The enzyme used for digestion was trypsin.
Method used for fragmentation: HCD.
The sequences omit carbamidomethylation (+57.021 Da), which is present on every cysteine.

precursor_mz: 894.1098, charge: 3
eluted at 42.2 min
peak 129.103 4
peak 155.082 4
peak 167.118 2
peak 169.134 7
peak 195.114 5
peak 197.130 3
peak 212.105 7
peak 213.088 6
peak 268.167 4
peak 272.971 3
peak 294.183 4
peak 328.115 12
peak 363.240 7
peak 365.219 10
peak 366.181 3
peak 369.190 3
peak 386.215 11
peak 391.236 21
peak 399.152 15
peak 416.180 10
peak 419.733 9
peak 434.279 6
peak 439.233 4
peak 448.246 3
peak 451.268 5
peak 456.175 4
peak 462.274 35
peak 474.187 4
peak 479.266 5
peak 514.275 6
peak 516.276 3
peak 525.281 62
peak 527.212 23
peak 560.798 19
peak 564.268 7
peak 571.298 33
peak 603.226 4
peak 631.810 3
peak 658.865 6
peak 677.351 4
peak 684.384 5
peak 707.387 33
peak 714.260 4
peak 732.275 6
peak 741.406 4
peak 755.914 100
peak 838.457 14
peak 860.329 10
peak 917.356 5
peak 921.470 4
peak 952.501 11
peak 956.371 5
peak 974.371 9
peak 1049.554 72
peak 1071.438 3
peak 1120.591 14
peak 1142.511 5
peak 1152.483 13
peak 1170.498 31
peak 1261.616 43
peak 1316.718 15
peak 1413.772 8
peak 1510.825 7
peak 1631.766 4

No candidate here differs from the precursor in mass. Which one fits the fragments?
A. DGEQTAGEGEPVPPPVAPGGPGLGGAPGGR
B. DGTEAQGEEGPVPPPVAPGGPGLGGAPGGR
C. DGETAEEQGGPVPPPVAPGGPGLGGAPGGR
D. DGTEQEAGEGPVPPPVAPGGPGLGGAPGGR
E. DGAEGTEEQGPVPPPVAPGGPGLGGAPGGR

The answer is C. Matched fragment ions of the b and y series: 23 for A, 25 for B, 28 for C, 24 for D and 24 for E.

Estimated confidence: 99%
Ion assignments: 386.215 y4, 514.275 y6, 571.298 y7, 684.384 y8, 741.406 y9, 838.457 y10, 419.733 y10 2+, 448.246 y11 2+, 952.501 y12, 1049.554 y13, 525.281 y13 2+, 1120.591 y14, 560.798 y14 2+, 1316.718 y16, 658.865 y16 2+, 1413.772 y17, 707.387 y17 2+, 1510.825 y18, 755.914 y18 2+, 474.187 b5, 603.226 b6, 732.275 b7, 860.329 b8, 917.356 b9, 974.371 b10, 1071.438 b11, 1170.498 b12, 1631.766 b17, 369.190 y4-NH3, 456.175 b5-H2O, 714.260 b7-H2O, 956.371 b10-H2O, 1152.483 b12-H2O, 155.082 internal GP, 167.118 internal PP-CO, 169.134 internal PV-CO, 195.114 internal PP, 197.130 internal PV, 212.105 internal GGP, 268.167 internal PVA, 294.183 internal PVP, 365.219 internal PPVA, 366.181 internal PGGPG, 391.236 internal PVPP, 462.274 internal PPPVA, 479.266 internal PVAPGG